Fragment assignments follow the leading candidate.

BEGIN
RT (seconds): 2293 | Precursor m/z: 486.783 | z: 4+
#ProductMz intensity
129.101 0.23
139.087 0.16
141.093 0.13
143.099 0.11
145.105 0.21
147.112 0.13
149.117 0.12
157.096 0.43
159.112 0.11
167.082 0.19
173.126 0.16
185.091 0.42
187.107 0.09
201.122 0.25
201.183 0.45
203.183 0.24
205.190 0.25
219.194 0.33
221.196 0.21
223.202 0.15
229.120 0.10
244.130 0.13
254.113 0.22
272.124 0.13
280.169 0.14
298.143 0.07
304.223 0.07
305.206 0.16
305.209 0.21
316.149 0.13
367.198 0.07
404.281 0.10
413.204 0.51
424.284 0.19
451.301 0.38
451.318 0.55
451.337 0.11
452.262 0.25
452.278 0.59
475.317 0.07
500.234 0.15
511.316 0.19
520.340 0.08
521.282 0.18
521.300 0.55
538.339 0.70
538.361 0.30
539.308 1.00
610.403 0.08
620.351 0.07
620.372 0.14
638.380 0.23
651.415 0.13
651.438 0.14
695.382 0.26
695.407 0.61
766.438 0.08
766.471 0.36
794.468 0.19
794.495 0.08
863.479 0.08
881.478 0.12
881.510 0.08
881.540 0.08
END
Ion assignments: {"451.318": "y1 +K(itraq8)", "651.438": "y3 +TV", "521.300": "y6^2+ +NFE", "475.317": "b2 +(itraq8)-AV"}
Peptide: (itraq8)-AVDSLLNFETVK(itraq8) - 0.55

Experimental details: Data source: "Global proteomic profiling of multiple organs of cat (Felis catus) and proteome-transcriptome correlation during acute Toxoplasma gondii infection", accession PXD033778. The biological material was derived from Felis catus. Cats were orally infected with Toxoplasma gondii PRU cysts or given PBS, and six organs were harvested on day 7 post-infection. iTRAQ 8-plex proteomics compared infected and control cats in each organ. The sample: time: 7 days post-infection. Protein digestion was performed with trypsin. Run on TripleTOF 5600.